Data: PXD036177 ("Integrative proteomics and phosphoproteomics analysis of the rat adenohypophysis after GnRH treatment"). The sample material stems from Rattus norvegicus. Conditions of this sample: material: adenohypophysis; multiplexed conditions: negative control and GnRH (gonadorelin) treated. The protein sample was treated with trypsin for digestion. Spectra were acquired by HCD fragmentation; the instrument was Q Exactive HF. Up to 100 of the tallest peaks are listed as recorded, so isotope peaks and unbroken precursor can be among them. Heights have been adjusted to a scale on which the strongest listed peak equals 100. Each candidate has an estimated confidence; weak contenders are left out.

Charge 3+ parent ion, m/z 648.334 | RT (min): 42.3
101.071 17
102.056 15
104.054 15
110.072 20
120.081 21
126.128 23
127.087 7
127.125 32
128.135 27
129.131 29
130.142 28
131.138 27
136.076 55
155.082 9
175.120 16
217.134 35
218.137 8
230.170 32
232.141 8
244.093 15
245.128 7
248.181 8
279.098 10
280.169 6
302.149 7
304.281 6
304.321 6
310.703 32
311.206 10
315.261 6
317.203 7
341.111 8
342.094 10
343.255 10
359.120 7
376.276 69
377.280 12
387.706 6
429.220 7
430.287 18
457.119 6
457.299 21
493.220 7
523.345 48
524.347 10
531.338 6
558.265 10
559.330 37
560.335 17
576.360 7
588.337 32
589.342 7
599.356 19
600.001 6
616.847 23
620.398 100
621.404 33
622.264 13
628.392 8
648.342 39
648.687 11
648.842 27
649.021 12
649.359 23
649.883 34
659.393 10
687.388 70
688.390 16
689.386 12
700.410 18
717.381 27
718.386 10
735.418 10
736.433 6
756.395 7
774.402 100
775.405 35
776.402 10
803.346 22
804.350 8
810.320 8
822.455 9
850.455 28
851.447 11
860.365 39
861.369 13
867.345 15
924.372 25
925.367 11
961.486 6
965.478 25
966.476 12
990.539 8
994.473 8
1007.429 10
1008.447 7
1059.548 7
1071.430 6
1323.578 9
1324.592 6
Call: [+229.1629]-SLEQYDQDDPFK[+229.1629] (high)
Modifications: a TMT 6/10/11-plex tag on the N-terminus and a TMT 6/10/11-plex tag on K12
Explained intensity: 48%
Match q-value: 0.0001
Source protein: Epidermal growth factor receptor pathway substrate 15-like 1 (Eps15l1, A0A0G2QC53)
Position in protein: 560-571
Precursor neutral mass: 1941.980 Da
Order not fixed by the main ion series: Q7-D8
Annotated peaks:
376.276	y1
523.345	y2
620.398	y3
310.703	y3^2
735.418	y4
317.203	b1
430.287	b2
559.330	b3
687.388	b4
850.455	b5
965.478	b6
961.486	y6-NH3
531.338	a3
659.393	a4
822.455	a5
359.120	internal DQD
101.071	Q immonium
102.056	E immonium
120.081	F immonium
136.076	Y immonium
230.170	cleaved tag
126.128	reporter
127.125	reporter
128.135	reporter
129.131	reporter
130.142	reporter
131.138	reporter
311.206	y3^2 isotope
377.280	y1 isotope
524.347	y2 isotope
560.335	b3 isotope
621.404	y3 isotope
688.390	b4 isotope
966.476	b6 isotope